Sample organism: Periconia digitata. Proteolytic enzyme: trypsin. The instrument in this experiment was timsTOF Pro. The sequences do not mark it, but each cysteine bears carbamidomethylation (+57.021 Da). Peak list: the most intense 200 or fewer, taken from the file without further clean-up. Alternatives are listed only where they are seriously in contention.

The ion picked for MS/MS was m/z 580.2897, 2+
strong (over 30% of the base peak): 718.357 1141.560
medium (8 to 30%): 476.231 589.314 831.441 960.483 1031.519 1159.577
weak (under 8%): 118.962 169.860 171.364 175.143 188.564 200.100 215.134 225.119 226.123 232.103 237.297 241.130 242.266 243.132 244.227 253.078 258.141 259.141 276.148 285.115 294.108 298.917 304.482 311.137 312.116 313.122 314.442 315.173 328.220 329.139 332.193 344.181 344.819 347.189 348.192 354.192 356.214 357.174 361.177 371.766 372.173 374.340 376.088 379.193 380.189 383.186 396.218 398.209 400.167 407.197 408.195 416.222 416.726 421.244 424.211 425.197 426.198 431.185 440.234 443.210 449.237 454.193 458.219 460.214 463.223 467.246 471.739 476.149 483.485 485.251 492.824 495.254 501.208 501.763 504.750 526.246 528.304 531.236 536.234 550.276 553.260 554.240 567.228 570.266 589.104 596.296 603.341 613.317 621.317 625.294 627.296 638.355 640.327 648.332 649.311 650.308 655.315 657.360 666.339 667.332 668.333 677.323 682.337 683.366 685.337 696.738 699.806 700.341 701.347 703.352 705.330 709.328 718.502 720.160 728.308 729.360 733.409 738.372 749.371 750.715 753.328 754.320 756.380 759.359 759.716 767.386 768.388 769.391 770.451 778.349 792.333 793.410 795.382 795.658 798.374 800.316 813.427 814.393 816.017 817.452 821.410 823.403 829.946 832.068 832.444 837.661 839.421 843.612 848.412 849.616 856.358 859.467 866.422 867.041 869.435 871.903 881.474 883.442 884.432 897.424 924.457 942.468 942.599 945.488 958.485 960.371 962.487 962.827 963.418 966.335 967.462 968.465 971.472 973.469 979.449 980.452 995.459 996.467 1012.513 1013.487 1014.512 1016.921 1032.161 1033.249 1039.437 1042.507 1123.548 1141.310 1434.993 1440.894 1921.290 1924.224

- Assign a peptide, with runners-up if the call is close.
  QAELELEAEK 99%

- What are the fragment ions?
  200.100,b2
243.132,internal-EL
258.141,y2-H2O
311.137,b3-H2O
312.116,b3-NH3
313.122,b3-NH3 isotope
329.139,b3
347.189,y3
348.192,y3 isotope
356.214,internal-LEL
372.173,internal-ELE
416.222,y7^2
424.211,b4-H2O
425.197,b4-NH3
426.198,b4-NH3 isotope
443.210,internal-AELE
458.219,y4-H2O
471.739,y8-H2O^2
476.231,y4
553.260,b5-H2O
554.240,b5-NH3
589.314,y5
666.339,b6-H2O
667.332,b6-NH3
668.333,b6-NH3 isotope
700.341,y6-H2O
701.347,y6-H2O isotope
718.357,y6
795.382,b7-H2O
813.427,y7-H2O
831.441,y7
832.444,y7 isotope
866.422,b8-H2O
884.432,b8
942.468,y8-H2O
960.483,y8
995.459,b9-H2O
996.467,b9-H2O isotope
1031.519,y9
1159.577,precursor

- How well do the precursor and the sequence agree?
  Error in ppm: -10.3 (calculated m/z 580.2957).